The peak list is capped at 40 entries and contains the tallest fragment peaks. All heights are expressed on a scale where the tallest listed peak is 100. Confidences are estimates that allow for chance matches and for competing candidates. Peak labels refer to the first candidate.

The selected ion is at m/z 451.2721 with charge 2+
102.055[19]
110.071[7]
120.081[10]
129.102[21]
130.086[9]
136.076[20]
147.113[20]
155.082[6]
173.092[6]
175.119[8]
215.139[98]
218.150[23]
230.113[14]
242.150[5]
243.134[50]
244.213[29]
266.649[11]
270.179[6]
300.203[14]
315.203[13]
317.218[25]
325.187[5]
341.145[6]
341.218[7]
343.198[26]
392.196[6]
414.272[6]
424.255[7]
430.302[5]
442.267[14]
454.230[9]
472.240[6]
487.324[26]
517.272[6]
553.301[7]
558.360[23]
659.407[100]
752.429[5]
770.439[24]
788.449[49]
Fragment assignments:
- 102.055: E immonium
- 129.102: y1-H2O
- 130.086: y1-NH3
- 147.113: y1
- 155.082: internal-TA-H2O
- 173.092: internal-TA
- 215.139: a2
- 218.150: y2
- 230.113: internal-TAG
- 242.150: internal-AGL
- 243.134: b2
- 270.179: internal-GLV
- 317.218: y3
- 341.218: internal-AGLV
- 343.198: internal-TAGL
- 430.302: y4
- 442.267: precursor-H2O++
- 454.230: b5-H2O
- 472.240: b5
- 487.324: y5
- 558.360: y6
- 659.407: y7
- 770.439: y8-H2O
- 788.449: y8
Leading candidate: IETAGLVAK - confident
Modified residues: none | Molecular formula: C40H72N10O13 | Calculated monoisotopic mass: 900.5280 Da | Error: +1.8 ppm | Intensity explained: 79% | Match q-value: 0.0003 | Measured neutral mass: 900.530 Da | Order not shown by the fragments: none

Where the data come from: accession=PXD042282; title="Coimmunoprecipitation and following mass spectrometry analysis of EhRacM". This sample is of Entamoeba histolytica HM-1:IMSS origin. The protease used was trypsin. Acquisition instrument: Orbitrap Fusion Lumos.